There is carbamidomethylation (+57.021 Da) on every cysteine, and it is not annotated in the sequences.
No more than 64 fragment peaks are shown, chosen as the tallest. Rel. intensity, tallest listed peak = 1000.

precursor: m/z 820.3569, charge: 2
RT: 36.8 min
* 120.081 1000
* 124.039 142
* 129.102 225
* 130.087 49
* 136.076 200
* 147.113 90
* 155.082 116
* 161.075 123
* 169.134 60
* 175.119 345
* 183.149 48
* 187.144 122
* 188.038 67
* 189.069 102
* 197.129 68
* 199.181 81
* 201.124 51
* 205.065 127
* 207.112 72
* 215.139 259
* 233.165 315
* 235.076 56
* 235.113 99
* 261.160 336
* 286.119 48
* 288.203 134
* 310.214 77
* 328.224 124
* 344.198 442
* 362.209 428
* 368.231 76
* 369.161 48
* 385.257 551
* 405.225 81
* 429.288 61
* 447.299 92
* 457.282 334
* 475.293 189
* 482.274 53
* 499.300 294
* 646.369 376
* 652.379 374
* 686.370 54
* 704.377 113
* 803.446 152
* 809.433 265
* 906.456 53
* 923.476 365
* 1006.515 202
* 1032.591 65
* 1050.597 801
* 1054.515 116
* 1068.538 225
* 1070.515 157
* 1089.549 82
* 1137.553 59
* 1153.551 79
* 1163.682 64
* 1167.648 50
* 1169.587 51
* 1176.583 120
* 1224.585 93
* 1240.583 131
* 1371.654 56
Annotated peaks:
| m/z | ion |
|---|---|
| 175.119 | y1 +R |
| 288.203 | y2 +L |
| 385.257 | y3 +P |
| 499.300 | y4 +N |
| 646.369 | y5 +F |
| 809.433 | y6 +Y |
| 923.476 | y7 +N |
| 1070.515 | y8 +M(+15.99) |
| 205.065 | b2 +GM(+15.99) |
| 368.231 | y3-NH3 |
| 482.274 | y4-NH3 |
| 906.456 | y7-NH3 |
| 1006.515 | y8-CH4SO |
| 1137.553 | y9-CH4SO |
| 1224.585 | y10-CH4SO |
| 1371.654 | y11-CH4SO |
| 120.081 | imm(F) |
| 136.076 | imm(Y) |
Peptide call: GM(+15.99)FSMM(+15.99)NYFNPLR (0.45); else GMFSM(+15.99)M(+15.99)NYFNPLR (0.25); else GM(+15.99)FSM(+15.99)MNYFNPLR (0.25)
Same sequence; the site is what is uncertain.
Neutral mass: 1638.699 Da
Probably co-isolated: FITLIPTSLPHAVTK/2 at m/z 819.48, with y1 147.113, b2 261.160, b3 362.209, b4 475.293, y6 652.379, y10 1050.597, y11 1163.682

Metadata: The protein sample was treated with trypsin for digestion. Mass spectrometer Q Exactive HF, fragmentation HCD.